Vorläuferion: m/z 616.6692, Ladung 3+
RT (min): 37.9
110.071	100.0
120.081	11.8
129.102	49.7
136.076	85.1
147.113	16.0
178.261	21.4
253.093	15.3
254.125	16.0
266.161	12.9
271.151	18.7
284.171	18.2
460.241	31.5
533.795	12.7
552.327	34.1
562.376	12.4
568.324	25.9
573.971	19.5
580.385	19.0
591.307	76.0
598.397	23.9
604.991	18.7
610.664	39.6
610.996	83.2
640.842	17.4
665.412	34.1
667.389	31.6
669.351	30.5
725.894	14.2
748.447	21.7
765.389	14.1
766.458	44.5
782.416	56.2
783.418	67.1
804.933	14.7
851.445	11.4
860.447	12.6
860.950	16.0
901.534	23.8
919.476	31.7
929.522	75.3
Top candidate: NRPAILTYHDVGLNHK 0.99
Mods: none; Chemical formula: C82H130N26O23; Monoisotopic mass: 1846.9802 Da; Precursor error: +3.0 ppm; Explained intensity: 80%; Backbone bonds with an ion: 12 of 15; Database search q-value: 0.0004; Species: Homo sapiens
Peak annotations:
mz,ion
110.071,immonium H
129.102,y_1-H2O
136.076,immonium Y
147.113,y_1
253.093,internal-HD
254.125,b_2-NH3
266.161,y_2-H2O
271.151,b_2
284.171,y_2
460.241,y_8^2+
533.795,b_9^2+
552.327,b_5
568.324,y_5
591.307,b_10^2+
610.664,precursor-H2O^3+
610.996,precursor-NH3^3+
640.842,b_11^2+
665.412,b_6
667.389,y_6
669.351,b_12^2+
725.894,b_13^2+
748.447,b_7-H2O
765.389,y_7-NH3
766.458,b_7
782.416,y_7
851.445,b_15^2+
919.476,y_8
929.522,b_8

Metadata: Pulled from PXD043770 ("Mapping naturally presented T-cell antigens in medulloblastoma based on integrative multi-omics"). The sample was taken from Homo sapiens. Experimental condition: material: brain tumor tissue; clinical group: medulloblastoma; extract: HLA class II immunoprecipitation (Tü39 and L243). The peptides went into the measurement without being digested by a protease. Spectra were acquired by HCD fragmentation; the instrument was Orbitrap Fusion Lumos.